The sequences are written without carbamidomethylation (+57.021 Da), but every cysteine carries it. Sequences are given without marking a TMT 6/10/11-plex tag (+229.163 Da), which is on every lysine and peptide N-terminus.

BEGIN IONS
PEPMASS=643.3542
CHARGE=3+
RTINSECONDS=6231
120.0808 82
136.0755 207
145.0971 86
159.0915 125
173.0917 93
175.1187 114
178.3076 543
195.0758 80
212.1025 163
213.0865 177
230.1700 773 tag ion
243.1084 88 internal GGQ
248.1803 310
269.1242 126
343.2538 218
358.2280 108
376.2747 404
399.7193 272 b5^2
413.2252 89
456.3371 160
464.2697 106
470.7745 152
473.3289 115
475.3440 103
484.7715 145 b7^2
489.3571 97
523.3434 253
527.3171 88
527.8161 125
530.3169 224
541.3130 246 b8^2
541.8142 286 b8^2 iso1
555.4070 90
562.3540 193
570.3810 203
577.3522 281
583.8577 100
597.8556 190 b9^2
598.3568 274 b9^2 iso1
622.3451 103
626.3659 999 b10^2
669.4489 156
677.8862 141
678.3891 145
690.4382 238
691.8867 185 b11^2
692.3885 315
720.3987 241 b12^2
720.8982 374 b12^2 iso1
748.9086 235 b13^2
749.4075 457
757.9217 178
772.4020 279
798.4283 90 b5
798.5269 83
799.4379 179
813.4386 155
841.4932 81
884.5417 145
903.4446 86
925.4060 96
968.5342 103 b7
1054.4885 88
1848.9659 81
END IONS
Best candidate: AERPDGLILGMGGQTAL
Certainty: 0.99
Mods: only the fixed ones | Elemental formula: C80[13C]4H143N22[15N]O26S | Theoretical neutral mass: 1927.0400 Da | Bonds covered: 8 of 16 | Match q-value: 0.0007 | Protein's organism: Mus musculus | Neutral mass: 1927.041 Da | Specificity: one end was not made by the enzyme | Residues whose order the peaks leave open: A1-D5, G6-L7, Q14-L17

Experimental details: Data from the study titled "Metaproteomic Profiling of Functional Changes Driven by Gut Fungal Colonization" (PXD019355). Organism of origin: Mus musculus. Sample conditions: material: jejunal tissue. Protease: trypsin. Mass spectrometer Orbitrap Fusion Lumos, fragmentation HCD.